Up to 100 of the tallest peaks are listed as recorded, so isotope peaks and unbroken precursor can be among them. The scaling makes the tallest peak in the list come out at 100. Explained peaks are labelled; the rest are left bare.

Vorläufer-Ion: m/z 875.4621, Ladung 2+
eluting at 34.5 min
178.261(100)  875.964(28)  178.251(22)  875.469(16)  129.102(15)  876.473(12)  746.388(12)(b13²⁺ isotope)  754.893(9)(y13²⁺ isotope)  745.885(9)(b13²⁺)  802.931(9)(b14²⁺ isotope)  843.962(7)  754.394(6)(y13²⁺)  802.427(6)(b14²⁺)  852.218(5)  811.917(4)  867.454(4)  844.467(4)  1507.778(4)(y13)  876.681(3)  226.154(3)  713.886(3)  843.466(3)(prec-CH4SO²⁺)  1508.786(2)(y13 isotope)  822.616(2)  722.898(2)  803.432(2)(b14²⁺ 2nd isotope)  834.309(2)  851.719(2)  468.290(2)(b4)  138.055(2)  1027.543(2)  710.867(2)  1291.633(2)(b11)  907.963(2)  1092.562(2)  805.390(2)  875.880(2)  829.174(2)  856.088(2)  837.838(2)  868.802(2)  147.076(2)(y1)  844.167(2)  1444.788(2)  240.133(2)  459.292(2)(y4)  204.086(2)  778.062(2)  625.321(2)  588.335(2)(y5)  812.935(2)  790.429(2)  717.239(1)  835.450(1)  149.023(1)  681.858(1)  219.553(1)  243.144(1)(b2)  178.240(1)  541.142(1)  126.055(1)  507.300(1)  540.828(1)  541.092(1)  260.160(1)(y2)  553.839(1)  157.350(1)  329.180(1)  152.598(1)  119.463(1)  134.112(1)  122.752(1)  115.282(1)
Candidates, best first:
1. KNPKFM[Oxidation]ETVAEKALQ - highly likely, 90%
Precursor mass error: -2.0 ppm; Share of listed intensity explained: 20%; Backbone bonds with an ion: 6 of 14; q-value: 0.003; Source protein: Clusterin (CLU, P10909); Position in protein: 426-440; Organism: Homo sapiens; Residues the ladder does not order: K1-N2, P3-K4, F5-A10, K12-A13

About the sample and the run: The sample originates from Homo sapiens. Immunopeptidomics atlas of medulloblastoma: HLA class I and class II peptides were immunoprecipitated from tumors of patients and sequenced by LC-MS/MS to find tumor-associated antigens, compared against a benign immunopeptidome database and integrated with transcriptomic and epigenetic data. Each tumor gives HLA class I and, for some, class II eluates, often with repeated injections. Conditions of this sample: material: brain tumor tissue; clinical group: medulloblastoma; extract: HLA class II immunoprecipitation (Tü39 and L243). Protease digestion: not performed. Spectra were recorded on Orbitrap Fusion Lumos using HCD fragmentation.